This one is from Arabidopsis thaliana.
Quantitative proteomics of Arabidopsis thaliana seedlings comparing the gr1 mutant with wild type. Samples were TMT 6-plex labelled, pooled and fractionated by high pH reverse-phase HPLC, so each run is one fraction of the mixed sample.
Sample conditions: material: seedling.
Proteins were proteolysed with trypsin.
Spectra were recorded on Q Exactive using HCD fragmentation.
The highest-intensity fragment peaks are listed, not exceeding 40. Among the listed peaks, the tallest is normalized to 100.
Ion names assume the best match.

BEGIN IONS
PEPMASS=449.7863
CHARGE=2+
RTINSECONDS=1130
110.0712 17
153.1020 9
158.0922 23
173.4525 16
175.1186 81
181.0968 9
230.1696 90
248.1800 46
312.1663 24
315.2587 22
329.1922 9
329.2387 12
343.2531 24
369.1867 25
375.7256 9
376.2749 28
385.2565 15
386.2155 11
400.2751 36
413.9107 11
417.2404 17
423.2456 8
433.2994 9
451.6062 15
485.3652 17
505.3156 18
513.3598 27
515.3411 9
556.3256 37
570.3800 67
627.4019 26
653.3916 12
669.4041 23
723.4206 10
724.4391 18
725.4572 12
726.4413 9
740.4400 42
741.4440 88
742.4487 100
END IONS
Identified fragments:
ion	m/z
y1	175.12
y3	329.19
y4	386.22
b1	343.25
b2	400.28
b3	513.36
b4	570.38
y1-NH3	158.09
y3-NH3	312.17
y4-NH3	369.19
a1	315.26
a3	485.37
intact tag	230.17
Top hit: [+229.1629]-IGIGPGR (confidence 95%)
Modifications: a TMT 6/10/11-plex tag on the N-terminus | Precursor error: -2.0 ppm | Cleavages seen: 5 of 6